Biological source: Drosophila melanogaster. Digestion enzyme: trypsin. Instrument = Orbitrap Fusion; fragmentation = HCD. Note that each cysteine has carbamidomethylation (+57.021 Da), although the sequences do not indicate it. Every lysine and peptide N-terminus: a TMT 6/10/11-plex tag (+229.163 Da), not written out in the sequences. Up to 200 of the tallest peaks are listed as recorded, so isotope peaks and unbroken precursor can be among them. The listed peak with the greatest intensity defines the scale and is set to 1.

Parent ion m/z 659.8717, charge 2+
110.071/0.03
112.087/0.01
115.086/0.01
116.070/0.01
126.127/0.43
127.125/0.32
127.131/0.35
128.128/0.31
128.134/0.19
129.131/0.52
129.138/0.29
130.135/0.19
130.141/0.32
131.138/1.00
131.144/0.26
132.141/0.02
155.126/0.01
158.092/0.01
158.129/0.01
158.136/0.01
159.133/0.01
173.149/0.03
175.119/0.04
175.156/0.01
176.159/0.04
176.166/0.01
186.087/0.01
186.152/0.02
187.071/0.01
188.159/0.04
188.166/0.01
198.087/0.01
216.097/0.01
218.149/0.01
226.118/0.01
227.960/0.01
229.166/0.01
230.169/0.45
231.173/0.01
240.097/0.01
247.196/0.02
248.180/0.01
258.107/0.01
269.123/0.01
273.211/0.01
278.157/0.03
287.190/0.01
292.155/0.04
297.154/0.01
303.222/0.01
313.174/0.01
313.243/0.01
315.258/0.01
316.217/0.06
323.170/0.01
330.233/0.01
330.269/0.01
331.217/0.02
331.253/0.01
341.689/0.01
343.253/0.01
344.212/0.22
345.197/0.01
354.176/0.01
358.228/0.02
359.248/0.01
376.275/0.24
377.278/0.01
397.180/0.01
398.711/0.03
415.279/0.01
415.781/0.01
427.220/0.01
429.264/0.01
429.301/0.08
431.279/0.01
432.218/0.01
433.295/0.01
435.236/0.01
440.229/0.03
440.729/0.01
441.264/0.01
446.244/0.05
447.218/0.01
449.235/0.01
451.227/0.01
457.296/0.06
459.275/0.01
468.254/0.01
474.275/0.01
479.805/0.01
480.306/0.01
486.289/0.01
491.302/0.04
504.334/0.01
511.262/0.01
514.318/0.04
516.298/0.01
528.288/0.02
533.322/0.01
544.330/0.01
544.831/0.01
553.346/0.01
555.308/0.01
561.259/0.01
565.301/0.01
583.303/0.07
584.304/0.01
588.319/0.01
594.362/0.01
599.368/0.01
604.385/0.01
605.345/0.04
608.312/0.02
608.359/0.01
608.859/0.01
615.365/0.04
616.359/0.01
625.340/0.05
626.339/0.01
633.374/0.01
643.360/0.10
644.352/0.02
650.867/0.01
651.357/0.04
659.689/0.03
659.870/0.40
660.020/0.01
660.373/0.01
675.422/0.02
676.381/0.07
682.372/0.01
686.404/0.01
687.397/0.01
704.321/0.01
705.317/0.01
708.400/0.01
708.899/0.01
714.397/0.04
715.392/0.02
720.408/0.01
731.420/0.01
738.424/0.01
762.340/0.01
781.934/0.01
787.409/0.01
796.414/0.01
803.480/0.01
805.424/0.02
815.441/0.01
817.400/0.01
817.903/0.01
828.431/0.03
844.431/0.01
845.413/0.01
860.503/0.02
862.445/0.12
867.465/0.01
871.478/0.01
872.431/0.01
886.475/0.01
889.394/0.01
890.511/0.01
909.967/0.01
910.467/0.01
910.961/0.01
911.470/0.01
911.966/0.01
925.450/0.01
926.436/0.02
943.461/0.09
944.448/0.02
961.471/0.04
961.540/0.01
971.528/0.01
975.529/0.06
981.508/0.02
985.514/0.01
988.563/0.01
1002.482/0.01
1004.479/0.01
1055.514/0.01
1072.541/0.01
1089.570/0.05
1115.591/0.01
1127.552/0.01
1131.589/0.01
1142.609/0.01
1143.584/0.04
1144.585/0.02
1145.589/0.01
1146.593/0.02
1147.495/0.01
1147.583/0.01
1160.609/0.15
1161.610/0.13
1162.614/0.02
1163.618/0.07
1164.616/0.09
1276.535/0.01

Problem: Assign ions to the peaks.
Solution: {"131.138": "reporter ion", "129.131": "reporter ion", "230.169": "whole tag", "126.127": "reporter ion", "659.870": "precursor^2", "127.131": "reporter ion", "130.141": "reporter ion", "127.125": "reporter ion", "128.128": "reporter ion", "129.138": "reporter ion", "131.144": "reporter ion", "376.275": "y_1", "344.212": "b_1", "130.135": "reporter ion", "128.134": "reporter ion", "862.445": "y_6", "643.360": "b_4", "943.461": "b_7", "429.301": "a_2", "676.381": "y_4", "457.296": "b_2", "316.217": "a_1", "975.529": "y_7", "605.345": "y_3", "491.302": "y_2", "514.318": "b_3", "651.357": "precursor-NH3^2", "714.397": "b_5", "615.365": "a_4", "805.424": "y_5", "132.141": "reporter ion+i", "926.436": "b_7-NH3", "158.092": "internal AN-CO", "686.404": "a_5", "231.173": "whole tag+i", "660.373": "precursor^2+i", "588.319": "y_3-NH3", "186.087": "internal AN", "650.867": "precursor-H2O^2", "240.097": "internal GEA-H2O", "787.409": "y_5-H2O", "844.431": "y_6-H2O", "258.107": "internal GEA", "359.248": "y_1-NH3", "377.278": "y_1+i", "474.275": "y_2-NH3", "925.450": "b_7-H2O", "845.413": "y_6-NH3", "187.071": "internal GE"}

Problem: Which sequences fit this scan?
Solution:
1. NIGEANDK: 0.99

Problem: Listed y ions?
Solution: y1, y2, y3, y4, y5, y6 and y7.

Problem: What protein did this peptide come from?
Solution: Apolipophorins (apolpp, Q9V496), residues 1500 to 1507.

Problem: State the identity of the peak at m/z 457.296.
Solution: The peak at m/z 457.296 is b_2: the first 2 residues (NI), charge 1+.